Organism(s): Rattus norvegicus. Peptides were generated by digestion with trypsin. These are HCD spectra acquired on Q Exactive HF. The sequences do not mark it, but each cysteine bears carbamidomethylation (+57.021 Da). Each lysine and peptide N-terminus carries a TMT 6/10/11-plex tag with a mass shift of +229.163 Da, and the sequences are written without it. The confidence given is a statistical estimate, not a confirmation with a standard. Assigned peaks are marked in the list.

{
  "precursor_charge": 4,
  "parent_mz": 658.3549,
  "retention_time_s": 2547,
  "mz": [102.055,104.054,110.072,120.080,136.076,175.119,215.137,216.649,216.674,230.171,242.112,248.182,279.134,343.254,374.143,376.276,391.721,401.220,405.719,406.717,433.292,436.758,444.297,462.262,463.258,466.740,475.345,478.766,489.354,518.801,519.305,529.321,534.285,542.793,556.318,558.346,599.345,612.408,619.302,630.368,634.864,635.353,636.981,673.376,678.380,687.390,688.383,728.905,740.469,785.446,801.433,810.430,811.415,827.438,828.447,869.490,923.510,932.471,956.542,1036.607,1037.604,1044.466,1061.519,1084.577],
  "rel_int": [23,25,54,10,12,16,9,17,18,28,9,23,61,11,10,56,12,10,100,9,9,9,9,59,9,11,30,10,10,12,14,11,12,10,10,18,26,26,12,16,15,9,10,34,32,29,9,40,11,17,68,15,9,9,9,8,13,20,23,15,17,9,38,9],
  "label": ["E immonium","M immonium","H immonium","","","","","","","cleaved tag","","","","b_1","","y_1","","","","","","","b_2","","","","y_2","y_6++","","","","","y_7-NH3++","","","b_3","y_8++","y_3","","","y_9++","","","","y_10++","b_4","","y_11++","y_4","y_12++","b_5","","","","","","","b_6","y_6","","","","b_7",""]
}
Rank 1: LTNENMEITSALQSEQHVK - confident
PTMs: only the fixed ones
Chemical formula: C106[13C]8H190N28[15N]2O38S
Calculated monoisotopic mass: 2629.3787 Da
Precursor error: +4.5 ppm
Intensity explained: 48%
Bonds covered: 16 of 18
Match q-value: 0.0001
Source protein: Golgin subfamily A member 2 (Golga2, Q62839)
Residues: 559-577
Protein's organism: Rattus norvegicus
Measured neutral mass: 2629.390 Da
Residues whose order the peaks leave open: L12-Q13, S14-E15